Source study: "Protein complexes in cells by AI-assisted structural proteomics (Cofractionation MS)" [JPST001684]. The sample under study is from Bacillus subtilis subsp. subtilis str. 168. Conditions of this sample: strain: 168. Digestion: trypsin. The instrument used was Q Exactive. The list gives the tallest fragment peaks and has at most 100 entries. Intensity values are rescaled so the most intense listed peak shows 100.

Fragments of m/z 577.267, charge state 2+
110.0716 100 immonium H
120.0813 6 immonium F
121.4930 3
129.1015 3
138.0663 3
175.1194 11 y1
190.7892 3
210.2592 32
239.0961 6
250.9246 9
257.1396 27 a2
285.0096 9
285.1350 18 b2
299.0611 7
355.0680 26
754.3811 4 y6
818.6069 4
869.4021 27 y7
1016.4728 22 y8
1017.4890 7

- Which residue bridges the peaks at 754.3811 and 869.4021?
  Observed difference: 115.0210. Matching residue: aspartate (D). Residue mass: 115.0269.

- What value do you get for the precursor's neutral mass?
  1152.519 Da, calculated as (m/z − 1.00728) × 2.

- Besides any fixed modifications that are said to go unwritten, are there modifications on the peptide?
  None to report.

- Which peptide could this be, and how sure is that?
  HFDESTVYR, 99%

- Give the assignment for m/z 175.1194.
  m/z 175.1194 = y1; the last residue (R), charge 1+.

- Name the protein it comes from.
  Glutamyl-tRNA(Gln) amidotransferase subunit A (gatA, O06491), residues 459 to 467.

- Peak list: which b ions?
  b2.